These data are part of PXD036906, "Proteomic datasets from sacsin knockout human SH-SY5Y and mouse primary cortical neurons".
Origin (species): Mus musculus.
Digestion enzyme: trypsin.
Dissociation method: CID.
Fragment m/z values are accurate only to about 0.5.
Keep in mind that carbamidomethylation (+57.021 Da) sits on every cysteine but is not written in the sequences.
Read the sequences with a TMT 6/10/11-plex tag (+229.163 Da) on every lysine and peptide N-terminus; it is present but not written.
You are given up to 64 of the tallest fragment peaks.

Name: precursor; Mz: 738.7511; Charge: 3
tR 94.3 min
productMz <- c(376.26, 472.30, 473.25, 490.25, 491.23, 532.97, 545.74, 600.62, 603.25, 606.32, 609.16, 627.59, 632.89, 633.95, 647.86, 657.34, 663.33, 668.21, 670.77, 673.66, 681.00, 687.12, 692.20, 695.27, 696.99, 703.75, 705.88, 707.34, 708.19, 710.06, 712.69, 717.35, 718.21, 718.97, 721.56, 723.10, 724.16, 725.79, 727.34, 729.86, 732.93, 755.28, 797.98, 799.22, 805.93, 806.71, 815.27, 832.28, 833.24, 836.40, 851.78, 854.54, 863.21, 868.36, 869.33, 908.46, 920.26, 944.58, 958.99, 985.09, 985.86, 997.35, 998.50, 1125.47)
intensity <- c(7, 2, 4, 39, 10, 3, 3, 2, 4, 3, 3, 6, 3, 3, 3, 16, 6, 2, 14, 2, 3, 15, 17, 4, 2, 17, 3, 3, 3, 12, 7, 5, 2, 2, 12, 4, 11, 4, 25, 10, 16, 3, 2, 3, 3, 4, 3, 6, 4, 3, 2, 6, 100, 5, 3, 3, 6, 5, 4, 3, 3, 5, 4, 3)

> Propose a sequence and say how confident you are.
IILDALEQQEDNINK (99%)

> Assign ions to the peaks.
376.26: y(1)
490.25: y(2)
603.25: y(3)
717.35: y(4)
832.28: y(5)
609.16: y(8)++
755.28: b(5)
868.36: b(6)
997.35: b(7)
1125.47: b(8)
692.20: b(10)++
863.21: b(13)++
727.34: a(5)
721.56: y(10)-H2O++ or y(10)-NH3++
732.93: precursor-H2O+++
491.23: y(2) 13C
718.21: y(4) 13C
833.24: y(5) 13C
869.33: b(6) 13C
998.50: b(7) 13C

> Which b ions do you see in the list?
b5, b6, b7, b8, b10 and b13.

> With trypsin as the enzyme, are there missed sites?
None.

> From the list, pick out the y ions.
y1, y2, y3, y4, y5 and y8.